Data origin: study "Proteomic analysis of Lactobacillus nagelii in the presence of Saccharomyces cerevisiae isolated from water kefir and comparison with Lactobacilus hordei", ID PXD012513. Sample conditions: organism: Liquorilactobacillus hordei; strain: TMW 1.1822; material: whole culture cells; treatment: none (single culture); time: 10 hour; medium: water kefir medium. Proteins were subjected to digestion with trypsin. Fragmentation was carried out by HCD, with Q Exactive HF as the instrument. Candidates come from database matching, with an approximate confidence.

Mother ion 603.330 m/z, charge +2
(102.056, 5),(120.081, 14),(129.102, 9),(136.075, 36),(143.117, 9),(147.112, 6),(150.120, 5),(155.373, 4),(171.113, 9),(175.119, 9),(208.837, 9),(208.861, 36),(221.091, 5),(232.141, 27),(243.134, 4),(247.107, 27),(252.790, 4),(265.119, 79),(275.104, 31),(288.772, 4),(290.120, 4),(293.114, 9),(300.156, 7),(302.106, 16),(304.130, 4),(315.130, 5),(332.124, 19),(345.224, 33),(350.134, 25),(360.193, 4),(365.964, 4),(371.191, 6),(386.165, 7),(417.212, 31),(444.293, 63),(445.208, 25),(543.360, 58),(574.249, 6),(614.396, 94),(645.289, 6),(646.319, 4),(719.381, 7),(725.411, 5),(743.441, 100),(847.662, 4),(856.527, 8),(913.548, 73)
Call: EYGLEAVVIGR
How sure: secure, 99%
Molecular formula: C54H88N14O17; Share of listed intensity explained: 78%; Backbone bonds with an ion: 9 of 10; Neutral mass: 1204.645 Da
What each peak is: 175.12 [y1] | 232.14 [y2] | 345.22 [y3] | 444.29 [y4] | 543.36 [y5] | 614.40 [y6] | 743.44 [y7] | 856.53 [y8] | 913.55 [y9] | 293.11 [b2] | 350.13 [b3] | 275.10 [b2-H2O] | 332.12 [b3-H2O] | 445.21 [b4-H2O] | 574.25 [b5-H2O] | 645.29 [b6-H2O] | 102.06 [a1] | 265.12 [a2] | 143.12 [GL-CO internal] | 171.11 [GL internal] | 221.09 [YG internal] | 243.13 [LE internal] | 300.16 [GLE internal] | 371.19 [GLEA internal] | 136.08 [immonium Y]